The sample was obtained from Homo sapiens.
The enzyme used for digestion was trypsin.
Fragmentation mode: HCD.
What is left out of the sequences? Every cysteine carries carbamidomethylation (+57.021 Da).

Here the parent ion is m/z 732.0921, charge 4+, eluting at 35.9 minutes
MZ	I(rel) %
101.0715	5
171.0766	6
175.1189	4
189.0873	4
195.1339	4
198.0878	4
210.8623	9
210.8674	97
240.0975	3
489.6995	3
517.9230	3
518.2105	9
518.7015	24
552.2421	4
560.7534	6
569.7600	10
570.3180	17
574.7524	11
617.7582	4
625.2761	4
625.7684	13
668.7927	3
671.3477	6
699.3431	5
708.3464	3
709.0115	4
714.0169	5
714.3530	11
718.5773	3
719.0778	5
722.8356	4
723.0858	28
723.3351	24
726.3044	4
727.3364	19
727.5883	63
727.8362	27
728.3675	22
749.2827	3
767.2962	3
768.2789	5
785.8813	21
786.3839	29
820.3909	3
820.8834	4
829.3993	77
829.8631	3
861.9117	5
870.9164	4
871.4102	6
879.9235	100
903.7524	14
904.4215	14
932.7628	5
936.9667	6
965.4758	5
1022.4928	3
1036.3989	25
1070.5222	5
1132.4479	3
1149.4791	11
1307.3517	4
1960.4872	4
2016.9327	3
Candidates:
1. QSSEEHSPNGLTSDNSDGQGERPLNLR as its M+1 isotope (0.85)
Modifications: none; Calculated mass: 2923.3292 Da; Backbone bonds with an ion: 10 of 26; Organism: Homo sapiens; Observed mass: 2924.339 Da (M+1 peak); Residues whose order the peaks leave open: S3-S7, P8-L11, S16-D17, G18-L26
Peak labels: 101.0715 = a1 | 171.0766 = int. TS-H2O | 175.1189 = y1 | 189.0873 = int. TS | 198.0878 = b2-H2O | 489.6995 = b9-H2O++ | 518.2105 = b10-H2O++ | 518.7015 = b10-NH3++ | 570.3180 = y10++ | 574.7524 = b11-H2O++ | 625.2761 = b12-H2O++ | 625.7684 = b12-NH3++ | 668.7927 = b13-H2O++ | 671.3477 = y12++ | 714.0169 = y20+++ | 714.3530 = y20+++ M+1 | 726.3044 = b14-H2O++ | 727.3364 = parent-H2O++++ | 727.5883 = parent-NH3++++ | 727.8362 = parent-NH3++++ M+1 | 728.3675 = y13++ | 767.2962 = b7-H2O | 768.2789 = b7-NH3 | 785.8813 = y14++ | 786.3839 = y14++ M+1 | 820.3909 = y15-H2O++ | 820.8834 = y15-NH3++ | 829.3993 = y15++ | 870.9164 = y16-H2O++ | 871.4102 = y16-NH3++ | 879.9235 = y16++ | 903.7524 = y25+++ | 932.7628 = y26+++ | 1036.3989 = b10-NH3 | 1070.5222 = y20++ | 1149.4791 = b11-NH3